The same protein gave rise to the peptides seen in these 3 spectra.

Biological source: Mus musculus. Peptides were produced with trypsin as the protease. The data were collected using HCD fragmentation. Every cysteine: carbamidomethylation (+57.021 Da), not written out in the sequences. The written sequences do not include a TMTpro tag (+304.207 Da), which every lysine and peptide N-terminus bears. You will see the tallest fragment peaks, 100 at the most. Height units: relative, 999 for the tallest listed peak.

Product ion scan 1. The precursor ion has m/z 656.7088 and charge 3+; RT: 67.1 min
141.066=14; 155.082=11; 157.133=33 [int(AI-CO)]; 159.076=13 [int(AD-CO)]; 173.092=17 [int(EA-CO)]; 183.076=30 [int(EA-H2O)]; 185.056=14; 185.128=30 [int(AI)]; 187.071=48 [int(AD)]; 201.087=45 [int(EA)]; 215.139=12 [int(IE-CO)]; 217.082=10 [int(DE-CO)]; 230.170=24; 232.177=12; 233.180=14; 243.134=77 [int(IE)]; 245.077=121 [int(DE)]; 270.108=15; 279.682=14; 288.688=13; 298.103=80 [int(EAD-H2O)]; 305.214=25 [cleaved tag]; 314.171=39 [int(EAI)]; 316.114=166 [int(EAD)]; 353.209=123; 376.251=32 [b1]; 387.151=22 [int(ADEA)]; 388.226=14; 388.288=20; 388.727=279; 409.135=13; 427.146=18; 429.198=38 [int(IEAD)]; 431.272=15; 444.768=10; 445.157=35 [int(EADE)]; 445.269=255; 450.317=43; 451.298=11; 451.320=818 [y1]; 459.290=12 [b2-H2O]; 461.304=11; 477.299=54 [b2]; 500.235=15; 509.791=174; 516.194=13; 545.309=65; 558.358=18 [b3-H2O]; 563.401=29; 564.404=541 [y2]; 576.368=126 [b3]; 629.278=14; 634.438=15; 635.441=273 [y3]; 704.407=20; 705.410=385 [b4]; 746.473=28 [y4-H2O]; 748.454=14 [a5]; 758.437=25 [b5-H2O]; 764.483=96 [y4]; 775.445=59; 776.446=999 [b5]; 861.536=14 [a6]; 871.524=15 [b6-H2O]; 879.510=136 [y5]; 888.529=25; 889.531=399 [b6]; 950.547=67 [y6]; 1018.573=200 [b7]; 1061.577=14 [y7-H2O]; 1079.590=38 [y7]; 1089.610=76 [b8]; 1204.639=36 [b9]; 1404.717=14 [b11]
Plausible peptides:
1. ATVEAIEADEAIK | confident, 99%

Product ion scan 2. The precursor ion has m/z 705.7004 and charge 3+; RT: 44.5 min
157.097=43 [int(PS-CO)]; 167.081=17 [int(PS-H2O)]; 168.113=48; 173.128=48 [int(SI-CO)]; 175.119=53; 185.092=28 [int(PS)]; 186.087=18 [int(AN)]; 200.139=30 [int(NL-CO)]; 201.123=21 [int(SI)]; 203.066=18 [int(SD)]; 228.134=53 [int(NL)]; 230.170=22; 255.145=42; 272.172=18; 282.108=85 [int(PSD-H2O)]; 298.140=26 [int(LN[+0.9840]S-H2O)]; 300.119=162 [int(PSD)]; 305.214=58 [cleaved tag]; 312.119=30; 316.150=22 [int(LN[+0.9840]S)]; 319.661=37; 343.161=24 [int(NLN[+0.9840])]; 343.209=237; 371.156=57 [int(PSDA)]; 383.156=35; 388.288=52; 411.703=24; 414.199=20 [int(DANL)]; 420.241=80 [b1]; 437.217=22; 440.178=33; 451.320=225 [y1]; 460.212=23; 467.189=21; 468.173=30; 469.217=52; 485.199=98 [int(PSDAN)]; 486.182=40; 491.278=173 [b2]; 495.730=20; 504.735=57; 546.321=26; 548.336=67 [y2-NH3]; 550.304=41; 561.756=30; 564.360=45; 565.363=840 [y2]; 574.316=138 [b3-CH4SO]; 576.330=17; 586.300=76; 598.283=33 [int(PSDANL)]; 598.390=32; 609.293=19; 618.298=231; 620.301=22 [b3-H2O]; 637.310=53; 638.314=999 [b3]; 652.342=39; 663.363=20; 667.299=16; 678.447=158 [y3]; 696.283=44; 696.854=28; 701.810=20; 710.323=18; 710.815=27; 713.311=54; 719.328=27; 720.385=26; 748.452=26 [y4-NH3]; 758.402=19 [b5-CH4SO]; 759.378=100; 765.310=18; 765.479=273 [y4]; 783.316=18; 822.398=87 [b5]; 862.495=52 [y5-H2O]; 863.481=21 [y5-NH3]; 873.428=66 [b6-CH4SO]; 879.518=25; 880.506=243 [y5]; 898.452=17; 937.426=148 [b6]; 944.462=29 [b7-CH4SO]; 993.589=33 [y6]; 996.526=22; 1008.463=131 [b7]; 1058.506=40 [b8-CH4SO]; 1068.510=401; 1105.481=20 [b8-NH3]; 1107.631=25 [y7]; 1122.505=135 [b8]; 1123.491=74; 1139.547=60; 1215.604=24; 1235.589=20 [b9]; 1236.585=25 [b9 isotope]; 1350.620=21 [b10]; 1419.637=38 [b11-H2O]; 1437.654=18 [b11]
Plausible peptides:
1. DAM[+15.9949]PSDANLN[+0.9840]SINK | confident, 99%

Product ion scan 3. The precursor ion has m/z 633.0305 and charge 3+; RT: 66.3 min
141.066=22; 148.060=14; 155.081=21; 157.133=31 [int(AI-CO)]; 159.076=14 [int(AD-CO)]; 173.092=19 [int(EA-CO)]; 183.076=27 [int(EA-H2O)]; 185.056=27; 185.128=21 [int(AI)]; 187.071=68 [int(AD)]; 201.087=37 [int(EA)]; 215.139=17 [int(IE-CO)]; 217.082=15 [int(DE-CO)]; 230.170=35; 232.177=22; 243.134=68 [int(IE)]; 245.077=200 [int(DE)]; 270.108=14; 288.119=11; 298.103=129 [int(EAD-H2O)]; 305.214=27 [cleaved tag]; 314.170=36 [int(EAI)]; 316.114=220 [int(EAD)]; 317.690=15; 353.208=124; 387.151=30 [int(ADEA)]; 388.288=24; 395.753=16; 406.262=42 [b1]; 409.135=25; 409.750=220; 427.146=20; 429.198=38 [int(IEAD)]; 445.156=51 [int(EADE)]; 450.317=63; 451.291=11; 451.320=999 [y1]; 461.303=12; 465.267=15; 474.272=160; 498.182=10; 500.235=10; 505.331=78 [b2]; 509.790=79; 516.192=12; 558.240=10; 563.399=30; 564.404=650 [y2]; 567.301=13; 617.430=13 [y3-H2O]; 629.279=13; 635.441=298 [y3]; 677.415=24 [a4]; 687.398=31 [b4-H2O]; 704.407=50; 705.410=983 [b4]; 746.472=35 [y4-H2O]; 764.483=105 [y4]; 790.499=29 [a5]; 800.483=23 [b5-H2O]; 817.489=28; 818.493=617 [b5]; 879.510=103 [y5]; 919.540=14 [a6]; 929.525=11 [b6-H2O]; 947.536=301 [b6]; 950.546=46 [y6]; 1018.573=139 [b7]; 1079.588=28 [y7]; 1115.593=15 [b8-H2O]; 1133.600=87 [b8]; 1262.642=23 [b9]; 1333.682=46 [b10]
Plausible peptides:
1. TVEAIEADEAIK | confident, 99%

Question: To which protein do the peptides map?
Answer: Protein phosphatase 3 catalytic subunit alpha (Ppp3ca, P63328).

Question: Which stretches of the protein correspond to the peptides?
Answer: ATVEAIEADEAIK (447-459), TVEAIEADEAIK (448-459), DAMPSDANLNSINK (488-501).

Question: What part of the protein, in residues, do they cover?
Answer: Together they cover 27 out of 521 residues (5%).